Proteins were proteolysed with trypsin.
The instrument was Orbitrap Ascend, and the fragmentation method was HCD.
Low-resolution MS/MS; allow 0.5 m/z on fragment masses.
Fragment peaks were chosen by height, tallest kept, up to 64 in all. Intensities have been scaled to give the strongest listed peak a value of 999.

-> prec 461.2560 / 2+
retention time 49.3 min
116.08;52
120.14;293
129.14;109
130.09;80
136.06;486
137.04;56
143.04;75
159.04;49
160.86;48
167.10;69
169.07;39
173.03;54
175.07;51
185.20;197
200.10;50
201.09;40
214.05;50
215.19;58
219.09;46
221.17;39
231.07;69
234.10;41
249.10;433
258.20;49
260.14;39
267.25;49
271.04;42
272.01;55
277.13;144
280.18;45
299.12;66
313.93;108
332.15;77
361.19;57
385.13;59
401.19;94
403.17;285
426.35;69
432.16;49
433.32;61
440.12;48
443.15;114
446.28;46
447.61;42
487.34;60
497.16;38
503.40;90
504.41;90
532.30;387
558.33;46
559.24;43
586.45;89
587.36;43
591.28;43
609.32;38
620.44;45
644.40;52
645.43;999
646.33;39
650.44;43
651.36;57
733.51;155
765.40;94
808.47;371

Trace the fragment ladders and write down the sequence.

The uncharged mass of the precursor at m/z 461.2560 (2+) is 920.497 Da.

For the y series, read from the C-terminus and start from water plus a proton (19.018):
y(n) 185.20: +166.18 = a gap (residues unknown)
y(n) 332.15: +146.95 = F
y(n) 403.17: +71.02 = A
y(n) 532.30: +129.13 = E
y(n) 645.43: +113.13 = L/I
y(n) 808.47: +163.04 = Y
Remaining mass between the last y ion and MH+: 113.03 = L/I

These steps get as far as LYLEAF{166.18}, leaving the gaps open. Any L could be I.

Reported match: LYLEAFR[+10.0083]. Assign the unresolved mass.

The gap of 166.18 is R[+10.0083], calculated 166.109.
Total: 920.500 Da calculated, 920.497 Da from the precursor.

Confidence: firm, 99%
Identified fragments:
- y1, 185.20
- y2, 332.15
- y3, 403.17
- y4, 532.30
- y5, 645.43
- y6, 808.47
- b2, 277.13
- y1-H2O, 167.10
- a2, 249.10
- Imm-F, 120.14
- Imm-Y, 136.06
- y5 13C, 646.33